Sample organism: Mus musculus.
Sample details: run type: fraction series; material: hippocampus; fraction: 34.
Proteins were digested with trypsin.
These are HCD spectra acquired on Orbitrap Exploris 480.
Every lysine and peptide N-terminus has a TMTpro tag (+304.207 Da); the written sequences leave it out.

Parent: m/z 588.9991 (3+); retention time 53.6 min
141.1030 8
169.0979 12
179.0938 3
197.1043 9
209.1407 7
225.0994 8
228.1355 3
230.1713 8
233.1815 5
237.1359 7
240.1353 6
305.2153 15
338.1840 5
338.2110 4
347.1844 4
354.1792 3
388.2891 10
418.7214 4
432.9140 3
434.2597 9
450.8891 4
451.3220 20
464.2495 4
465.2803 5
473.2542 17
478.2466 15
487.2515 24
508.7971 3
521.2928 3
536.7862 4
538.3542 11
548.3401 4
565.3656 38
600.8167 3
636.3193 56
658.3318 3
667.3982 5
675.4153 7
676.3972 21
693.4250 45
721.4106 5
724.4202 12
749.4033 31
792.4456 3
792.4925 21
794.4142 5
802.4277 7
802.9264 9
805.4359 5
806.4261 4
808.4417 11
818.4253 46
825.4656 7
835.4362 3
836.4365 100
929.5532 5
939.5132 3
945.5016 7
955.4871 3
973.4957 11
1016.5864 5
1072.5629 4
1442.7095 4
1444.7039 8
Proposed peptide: ESDLSHVQNK, confident
Formula: C63[13C]14H127N17[15N]4O25; Calculated mass: 1763.9663 Da; Precursor error: +5.2 ppm; From protein: Heterogeneous nuclear ribonucleoprotein Q (Hnrnpr, Q8VHM5); Residues: 85-94; Organism: Mus musculus
Fragment ions:
197.1043  internal SH-CO
209.1407  internal HV-CO
225.0994  internal SH
228.1355  internal VQ
237.1359  internal HV
305.2153  whole tag
338.1840  internal LSH
434.2597  b1
451.3220  y1
465.2803  y5++
478.2466  b6-H2O++
487.2515  b6++
508.7971  y6++
521.2928  b2
536.7862  b7++
548.3401  y2-NH3
565.3656  y2
600.8167  b8++
636.3193  b3
675.4153  y3-H2O
676.3972  y3-NH3
693.4250  y3
721.4106  a4
749.4033  b4
792.4925  y4
808.4417  a5
818.4253  b5-H2O
836.4365  b5
929.5532  y5
945.5016  a6
955.4871  b6-H2O
973.4957  b6
1016.5864  y6
1072.5629  b7